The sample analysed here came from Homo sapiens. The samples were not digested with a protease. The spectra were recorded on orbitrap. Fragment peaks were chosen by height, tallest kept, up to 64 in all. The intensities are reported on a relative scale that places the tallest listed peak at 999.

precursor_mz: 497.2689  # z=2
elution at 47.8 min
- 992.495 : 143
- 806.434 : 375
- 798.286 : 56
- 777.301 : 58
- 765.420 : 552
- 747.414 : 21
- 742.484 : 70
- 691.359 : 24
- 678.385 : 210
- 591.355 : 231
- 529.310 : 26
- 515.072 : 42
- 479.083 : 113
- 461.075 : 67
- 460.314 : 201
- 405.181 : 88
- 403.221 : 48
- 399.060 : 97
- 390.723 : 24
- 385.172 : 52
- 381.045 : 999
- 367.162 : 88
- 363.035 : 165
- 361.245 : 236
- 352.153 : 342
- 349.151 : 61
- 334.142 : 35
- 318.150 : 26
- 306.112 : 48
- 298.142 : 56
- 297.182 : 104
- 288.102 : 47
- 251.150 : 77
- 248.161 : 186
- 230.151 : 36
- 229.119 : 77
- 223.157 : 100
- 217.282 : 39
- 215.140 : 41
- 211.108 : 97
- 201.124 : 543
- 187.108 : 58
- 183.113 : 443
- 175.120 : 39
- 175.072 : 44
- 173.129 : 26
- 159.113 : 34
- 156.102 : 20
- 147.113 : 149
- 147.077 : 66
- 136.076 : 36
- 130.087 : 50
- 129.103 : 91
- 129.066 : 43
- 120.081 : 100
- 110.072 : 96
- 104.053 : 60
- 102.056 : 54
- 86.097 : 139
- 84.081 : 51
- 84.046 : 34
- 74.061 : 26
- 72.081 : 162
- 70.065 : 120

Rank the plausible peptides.
EVSSMVLTK (99%)

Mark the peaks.
147.113 is y1 +K; 248.161 is y2 +T; 361.245 is y3 +L; 460.314 is y4 +V; 591.355 is y5 +M; 678.385 is y6 +S; 765.420 is y7 +S; 229.119 is b2 +EV; 129.103 is y1-H2O; 130.087 is y1-NH3; 230.151 is y2-H2O; 747.414 is y7-H2O; 211.108 is b2-H2O; 298.142 is b3-H2O; 385.172 is b4-H2O; 102.056 is a1; 201.124 is a2; 288.102 is int(SSM-H2O); 306.112 is int(SSM); 318.150 is int(SMV); 405.181 is int(VSSM); 72.081 is Imm-V; 74.061 is Imm-T; 84.046 is Imm-E-H2O; 84.081 is Imm-K-NH3; 86.097 is Imm-L/I; 104.053 is Imm-M